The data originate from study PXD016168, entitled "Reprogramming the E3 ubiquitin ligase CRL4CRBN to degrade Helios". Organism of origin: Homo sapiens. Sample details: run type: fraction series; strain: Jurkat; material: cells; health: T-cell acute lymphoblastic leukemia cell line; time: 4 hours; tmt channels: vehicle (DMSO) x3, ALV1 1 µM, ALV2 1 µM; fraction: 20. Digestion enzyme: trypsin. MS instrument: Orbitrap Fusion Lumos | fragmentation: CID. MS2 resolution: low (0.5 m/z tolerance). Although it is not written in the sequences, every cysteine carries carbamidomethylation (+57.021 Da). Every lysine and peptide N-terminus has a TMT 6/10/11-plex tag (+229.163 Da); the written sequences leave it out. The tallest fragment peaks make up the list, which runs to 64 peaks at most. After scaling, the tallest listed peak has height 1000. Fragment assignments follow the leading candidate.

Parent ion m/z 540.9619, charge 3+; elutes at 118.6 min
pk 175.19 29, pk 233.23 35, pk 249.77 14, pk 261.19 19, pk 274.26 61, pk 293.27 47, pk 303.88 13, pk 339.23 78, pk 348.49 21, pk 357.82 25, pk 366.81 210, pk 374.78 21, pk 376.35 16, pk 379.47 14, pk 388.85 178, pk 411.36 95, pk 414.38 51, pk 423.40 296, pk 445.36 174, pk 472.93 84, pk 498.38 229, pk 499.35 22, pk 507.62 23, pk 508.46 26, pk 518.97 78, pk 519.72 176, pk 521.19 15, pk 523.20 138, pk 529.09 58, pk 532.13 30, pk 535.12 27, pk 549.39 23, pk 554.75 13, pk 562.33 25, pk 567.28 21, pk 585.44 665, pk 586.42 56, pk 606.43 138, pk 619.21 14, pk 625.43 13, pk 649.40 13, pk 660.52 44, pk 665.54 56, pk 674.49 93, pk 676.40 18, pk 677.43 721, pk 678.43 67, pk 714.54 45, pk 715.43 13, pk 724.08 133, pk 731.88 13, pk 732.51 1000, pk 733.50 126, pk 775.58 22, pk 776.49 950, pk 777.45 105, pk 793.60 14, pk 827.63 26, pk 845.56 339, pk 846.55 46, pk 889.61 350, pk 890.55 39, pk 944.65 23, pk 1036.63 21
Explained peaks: {"y1 +R": 175.19, "y2 +V": 274.26, "y3 +H": 411.36, "y4 +S": 498.38, "y5 +S": 585.44, "y5^2": 293.27, "y6 +F": 732.51, "y6^2": 366.81, "y7 +L": 845.56, "y7^2": 423.40, "y8 +V": 944.65, "y8^2": 472.93, "y9^2 +A": 508.46, "b3 +DGF": 549.39, "b4 +G": 606.43, "b5 +A": 677.43, "b6 +V": 776.49, "b6^2": 388.85, "b7 +L": 889.61, "b7^2": 445.36, "b8 +F": 1036.63, "b8^2": 518.97, "b9^2 +S": 562.33, "b11^2 +SH": 674.49, "b12^2 +V": 724.08, "y6-18^2": 357.82, "y7-18^2": 414.38, "b11-18^2": 665.54, "y5 isotope": 586.42, "b5 isotope": 678.43, "y6 isotope": 733.50, "b6 isotope": 777.45, "y7 isotope": 846.55, "b7 isotope": 890.55}
Leading candidate: DGFGAVLFSSHVR (prob. 99%)
Chemical formula: C71[13C]4H114N19[15N]O20
Error: +1.0 ppm
Matched intensity: 87%
Cleavages seen: 10 of 12
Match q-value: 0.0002
Protein match: Unconventional myosin-Ig (MYO1G, B0I1T2)
Location: 864-876
Taxon: Homo sapiens
Order not shown by the fragments: D1-F3